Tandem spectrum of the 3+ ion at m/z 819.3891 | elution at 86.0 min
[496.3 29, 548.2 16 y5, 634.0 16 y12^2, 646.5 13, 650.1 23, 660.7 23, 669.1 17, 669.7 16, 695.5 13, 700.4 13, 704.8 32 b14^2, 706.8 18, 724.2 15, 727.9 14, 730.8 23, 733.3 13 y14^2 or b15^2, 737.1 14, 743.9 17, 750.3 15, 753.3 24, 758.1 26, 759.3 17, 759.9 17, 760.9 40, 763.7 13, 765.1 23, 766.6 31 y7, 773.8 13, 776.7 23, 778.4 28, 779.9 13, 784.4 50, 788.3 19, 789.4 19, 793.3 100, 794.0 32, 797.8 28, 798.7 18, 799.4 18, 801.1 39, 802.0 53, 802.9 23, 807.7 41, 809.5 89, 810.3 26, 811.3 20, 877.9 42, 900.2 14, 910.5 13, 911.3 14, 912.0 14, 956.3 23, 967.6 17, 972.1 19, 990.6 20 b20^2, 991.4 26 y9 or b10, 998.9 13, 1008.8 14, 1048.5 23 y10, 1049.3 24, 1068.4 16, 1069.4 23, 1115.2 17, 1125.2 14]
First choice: QAAAYGC(cam)GVLAQFAGPQFAAAC(cam)AR - 0.90
PTMs: carbamidomethylation on C7 and carbamidomethylation on C22 | Precursor error: -2.9 ppm | Matched intensity: 12% | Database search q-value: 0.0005 | Precursor neutral mass: 2455.145 Da

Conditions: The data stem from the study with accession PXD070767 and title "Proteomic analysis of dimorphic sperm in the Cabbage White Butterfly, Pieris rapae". This one is from Pieris rapae rapae. Sample conditions: health: wild-caught adult male. Protein digestion was performed with trypsin. Fragmentation: CID; instrument: Orbitrap Fusion Lumos. MS2 resolution: low (0.5 m/z tolerance).